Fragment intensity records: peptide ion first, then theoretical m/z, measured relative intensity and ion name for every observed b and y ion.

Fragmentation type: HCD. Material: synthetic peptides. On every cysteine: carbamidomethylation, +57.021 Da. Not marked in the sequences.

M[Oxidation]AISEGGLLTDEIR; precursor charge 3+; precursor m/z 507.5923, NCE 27
175.119 15 y_1
219.080 85 b_2
288.203 32 y_2
332.164 100 b_3
417.246 25 y_3
532.273 29 y_4
633.320 94 y_5
662.281 55 b_7
746.404 49 y_6
775.365 22 b_8

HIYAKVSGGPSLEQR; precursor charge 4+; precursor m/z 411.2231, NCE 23
175.119 10 y_1
207.610 5 b_3^2
216.614 1 y_3^2
251.150 17 b_2
273.156 8 y_4^2
303.178 47 y_2
365.198 2 y_6^2
366.529 6 b_11^3
414.214 22 b_3
432.220 100 y_3
457.248 56 b_9^2
485.251 6 b_4
502.275 5 y_14^3
505.775 1 b_10^2
545.304 29 y_4
549.291 62 b_11^2
605.833 8 b_12^2
613.346 1 b_5
632.336 20 y_5
670.354 1 b_13^2

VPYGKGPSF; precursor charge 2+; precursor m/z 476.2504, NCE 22
166.086 1 y_1
197.128 7 b_2
253.118 1 y_2
350.195 1 b_7^2
360.192 1 b_3
378.190 4 y_7^2
393.711 1 b_8^2
407.193 1 y_4
426.716 100 y_8^2
535.287 1 y_5
545.308 1 b_5
592.309 5 y_6
602.330 1 b_6
755.372 17 y_7
786.414 1 b_8
852.425 8 y_8

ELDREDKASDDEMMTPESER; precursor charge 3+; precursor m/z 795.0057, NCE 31
175.119 18 y_1
243.134 3 b_2
309.148 16 y_5^2
359.672 4 y_6^2
391.194 14 y_3
443.717 2 b_7^2
479.235 10 b_8^2
514.262 6 b_4
520.236 5 y_4
522.751 8 b_9^2
580.265 17 b_10^2
617.289 100 y_5
637.778 20 b_11^2
643.305 6 b_5
702.300 12 b_12^2
718.337 60 y_6
758.332 25 b_6
767.820 10 b_13^2
833.340 4 b_14^2
849.377 63 y_7
883.864 3 b_15^2
886.427 12 b_7
957.464 7 b_8
980.418 32 y_8
1044.496 3 b_9
1070.942 2 y_18^2
1109.460 17 y_9
1159.523 6 b_10
1224.487 10 y_10
1274.550 3 b_11
1339.514 4 y_11
1403.592 3 b_12
1426.546 6 y_12
1534.633 2 b_13

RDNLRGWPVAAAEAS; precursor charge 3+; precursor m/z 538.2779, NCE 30
106.050 11 y_1
177.087 10 y_2
306.130 1 y_3
449.736 1 b_7^2
547.796 6 b_9^2
583.315 22 b_10^2
618.833 38 b_11^2
654.352 46 b_12^2
655.363 9 b_5
718.873 100 b_13^2
754.392 18 b_14^2

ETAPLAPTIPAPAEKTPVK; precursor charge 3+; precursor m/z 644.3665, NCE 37
147.113 17 y_1
231.098 10 b_2
246.181 2 y_2
302.135 2 b_3
343.234 22 y_3
399.187 2 b_4
435.258 62 y_8^2
444.282 13 y_4
470.777 5 y_9^2
512.271 3 b_5
519.303 21 y_10^2
572.377 9 y_5
575.845 6 y_11^2
583.309 9 b_6
626.369 2 y_12^2
674.895 10 y_13^2
701.419 11 y_6
710.414 3 y_14^2
772.456 12 y_7
815.482 2 y_16^2
869.509 57 y_8
940.546 11 y_9
1037.599 100 y_10
1150.683 3 y_11
1251.731 4 y_12
1348.783 12 y_13

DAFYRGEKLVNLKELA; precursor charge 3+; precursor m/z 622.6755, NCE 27
187.071 32 b_2
203.139 46 y_2
332.182 7 y_3
334.140 17 b_3
450.282 6 y_8^2
460.277 25 y_4
484.235 10 b_8^2
514.329 9 y_9^2
540.777 99 b_9^2
573.361 15 y_5
590.311 55 b_10^2
647.333 15 b_11^2
653.304 12 b_5
685.412 5 y_12^2
687.404 58 y_6
703.875 36 b_12^2
766.943 22 y_13^2
767.922 61 b_13^2
786.472 50 y_7
832.444 100 b_14^2
839.368 39 b_7
888.986 23 b_15^2
899.556 14 y_8
967.463 46 b_8
1080.547 9 b_9
1179.616 5 b_10

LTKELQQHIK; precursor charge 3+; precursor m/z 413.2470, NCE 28
147.113 38 y_1
215.139 16 b_2
260.197 17 y_2
383.732 6 y_6^2
397.256 12 y_3
448.253 9 y_7^2
472.277 9 b_4
489.772 15 b_8^2
512.301 100 y_8^2
525.314 14 y_4
653.373 11 y_5
766.457 14 y_6
895.500 30 y_7
978.537 7 b_8

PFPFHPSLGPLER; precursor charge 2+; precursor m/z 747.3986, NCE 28
175.119 9 y_1
245.128 12 b_2
342.181 2 b_3
489.250 4 b_4
503.277 11 y_9^2
625.338 100 y_11^2
626.309 21 b_5
698.872 15 y_12^2
868.489 54 y_8
1005.548 9 y_9
1152.616 6 y_10
1249.669 11 y_11

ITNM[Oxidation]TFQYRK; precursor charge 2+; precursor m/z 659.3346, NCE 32
147.113 50 y_1
215.139 38 b_2
303.214 24 y_2
329.182 34 b_3
495.247 36 y_7^2
552.269 70 y_8^2
577.265 24 b_5
594.336 27 y_4
602.793 100 y_9^2
741.404 83 y_5
842.452 86 y_6
1103.530 64 y_8

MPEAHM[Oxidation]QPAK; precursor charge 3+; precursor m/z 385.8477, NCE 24
147.113 6 y_1
315.203 8 y_3
364.181 2 y_6^2
399.700 6 y_7^2
464.221 7 y_8^2
512.748 100 y_9^2
590.297 3 y_5
727.356 3 y_6
798.393 6 y_7

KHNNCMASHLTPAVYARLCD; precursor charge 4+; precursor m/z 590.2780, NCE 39
134.045 37 y_1
266.161 10 b_2
294.075 13 y_2
360.820 3 b_9^3
380.204 5 b_3
399.184 5 y_6^2
407.159 4 y_3
432.198 3 b_11^3
464.548 3 b_12^3
540.727 34 b_9^2
563.261 17 y_4
597.269 22 b_10^2
634.298 80 y_5
647.793 21 b_11^2
696.319 7 b_12^2
731.838 8 b_13^2
781.372 3 b_14^2
797.361 100 y_6
856.355 8 b_7
896.429 17 y_7
943.387 14 b_8
967.467 7 y_8
1064.519 6 y_9
1080.446 4 b_9
1165.567 3 y_10
1193.530 3 b_10